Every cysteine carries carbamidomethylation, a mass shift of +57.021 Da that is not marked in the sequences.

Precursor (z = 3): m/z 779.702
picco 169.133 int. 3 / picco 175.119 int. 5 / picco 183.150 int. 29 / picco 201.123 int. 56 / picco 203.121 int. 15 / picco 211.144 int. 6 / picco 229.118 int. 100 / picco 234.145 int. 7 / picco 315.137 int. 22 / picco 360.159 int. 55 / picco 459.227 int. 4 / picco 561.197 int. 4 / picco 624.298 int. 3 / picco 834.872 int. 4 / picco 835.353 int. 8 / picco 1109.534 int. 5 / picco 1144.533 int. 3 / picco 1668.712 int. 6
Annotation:
mz,ion
234.145,y2+
624.298,y6+
834.872,y16++
229.118,b2+
360.159,b3+
459.227,b4+
201.123,a2+
183.150,int. PI-CO
211.144,int. PI
561.197,int. PSCTD
Shortlist:
1) DLMVPIPSCTDKNGNATSAMSK - 90%
Molecular formula: C95H161N27O35S3
Calculated monoisotopic mass: 2336.0811 Da
Bonds covered: 6 of 21
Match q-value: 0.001

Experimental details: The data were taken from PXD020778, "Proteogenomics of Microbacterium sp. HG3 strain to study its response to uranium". The sample under study is from Microbacterium sp. Sample conditions: strain: HG3. Proteins were cut into peptides with trypsin. The experiment used Q Exactive HF as its mass spectrometer.